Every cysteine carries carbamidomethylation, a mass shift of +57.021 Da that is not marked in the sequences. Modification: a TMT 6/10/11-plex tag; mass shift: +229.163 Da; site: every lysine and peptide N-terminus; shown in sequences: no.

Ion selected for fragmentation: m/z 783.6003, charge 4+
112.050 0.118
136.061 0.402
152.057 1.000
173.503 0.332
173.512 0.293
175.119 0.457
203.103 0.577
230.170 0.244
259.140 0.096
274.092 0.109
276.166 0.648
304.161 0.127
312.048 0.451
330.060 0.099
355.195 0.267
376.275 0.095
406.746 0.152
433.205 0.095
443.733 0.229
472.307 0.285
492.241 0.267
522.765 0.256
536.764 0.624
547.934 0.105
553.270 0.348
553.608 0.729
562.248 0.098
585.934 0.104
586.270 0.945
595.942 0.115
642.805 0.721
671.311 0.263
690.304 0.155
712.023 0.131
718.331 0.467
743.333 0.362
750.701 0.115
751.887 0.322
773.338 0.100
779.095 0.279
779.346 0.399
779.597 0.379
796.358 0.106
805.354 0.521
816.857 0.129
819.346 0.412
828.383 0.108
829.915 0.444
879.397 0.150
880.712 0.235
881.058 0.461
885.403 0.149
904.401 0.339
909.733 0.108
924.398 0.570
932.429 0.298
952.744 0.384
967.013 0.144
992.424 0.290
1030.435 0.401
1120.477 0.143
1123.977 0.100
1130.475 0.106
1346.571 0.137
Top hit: GGRAEGEGEPDSEREPESEGEPESETR (0.90)
Formula: C121[13C]4H196N37[15N]O56; Calculated mass: 3130.3762 Da; Bond coverage: 11 of 26; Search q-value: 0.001; Source protein: Transcription elongation factor A protein-like 2 (TCEAL2, Q9H3H9); Taxon: Homo sapiens; Precursor neutral mass: 3130.372 Da; Order taken from the database: G1-E7, G8-E9, P10-D11, S12-E15, P16-E17, S18-E19, G20-E21, P22-E23
Peak labels: 175.119 = y1, 230.170 = intact tag, 259.140 = y2-NH3, 276.166 = y2, 443.733 = b7++, 492.241 = y4, 536.764 = b9++, 595.942 = b15+++, 642.805 = b11++, 671.311 = b17+++, 718.331 = y6, 743.333 = b19+++, 779.095 = precursor-H2O++++, 779.346 = precursor-NH3++++, 779.597 = precursor-NH3++++ isotope, 805.354 = b21+++, 880.712 = b23+++, 904.401 = y8, 909.733 = b24+++, 924.398 = y16++, 952.744 = b25+++, 1030.435 = y18++, 1120.477 = y10, 1346.571 = y12

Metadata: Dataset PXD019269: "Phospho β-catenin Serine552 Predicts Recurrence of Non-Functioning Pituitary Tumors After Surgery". Organism(s): Homo sapiens. SDS lysis of frozen tumour tissue, pooling per subgroup, trypsin digestion, TMT 4-plex labelling, basic pH RP fractionation into 12 fractions, TiO2 phosphopeptide enrichment; nanoLC-MS/MS on Orbitrap Fusion/Velos, HCD, data-dependent. Sample details: material: pituitary tumour tissue; clinical group: non-functioning pituitary tumour; extract: TiO2 phosphopeptide enrichment; tmt channels: non-invasive/non-recurrent (126), invasive (127, 129), recurrent (130); fraction: bRPLC fraction 6. The digesting enzyme was trypsin. Precursors were fragmented using HCD.